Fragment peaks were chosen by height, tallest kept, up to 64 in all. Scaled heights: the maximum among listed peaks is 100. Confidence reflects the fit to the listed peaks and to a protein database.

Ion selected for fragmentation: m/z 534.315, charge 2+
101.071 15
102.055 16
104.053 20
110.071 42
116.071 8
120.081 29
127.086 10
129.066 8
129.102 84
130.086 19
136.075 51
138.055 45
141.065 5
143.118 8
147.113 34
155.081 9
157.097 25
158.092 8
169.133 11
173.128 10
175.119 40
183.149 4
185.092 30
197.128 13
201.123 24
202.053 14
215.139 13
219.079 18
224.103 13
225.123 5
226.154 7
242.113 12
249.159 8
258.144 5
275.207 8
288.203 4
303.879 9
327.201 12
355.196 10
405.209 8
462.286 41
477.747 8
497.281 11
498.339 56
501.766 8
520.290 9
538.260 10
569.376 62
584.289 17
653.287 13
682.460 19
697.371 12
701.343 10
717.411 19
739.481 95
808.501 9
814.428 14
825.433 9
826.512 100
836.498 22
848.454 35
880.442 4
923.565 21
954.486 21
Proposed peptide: GSPSGLAPILR, 99%
Modifications: none
Molecular formula: C47H82N14O14
Monoisotopic mass: 1066.6135 Da
Share of listed intensity explained: 37%
Peak identities: y1 (175.119); y2 (288.203); y4 (498.339); y5 (569.376); y6 (682.460); y7 (739.481); y8 (826.512); y9 (923.565); y9(2+) (462.286); b3 (242.113); y1-NH3 (158.092); y8-H2O (808.501); b3-H2O (224.103); int(SGL) (258.144); int(PSGL) (355.196)

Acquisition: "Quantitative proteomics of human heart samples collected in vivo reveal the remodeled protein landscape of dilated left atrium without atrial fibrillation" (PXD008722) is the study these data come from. The sample originates from Homo sapiens. The sample: material: right atrium biopsy; clinical group: mitral valve regurgitation; fraction: 10. The protein sample was treated with trypsin for digestion. Acquisition details: instrument Q Exactive, fragmentation HCD.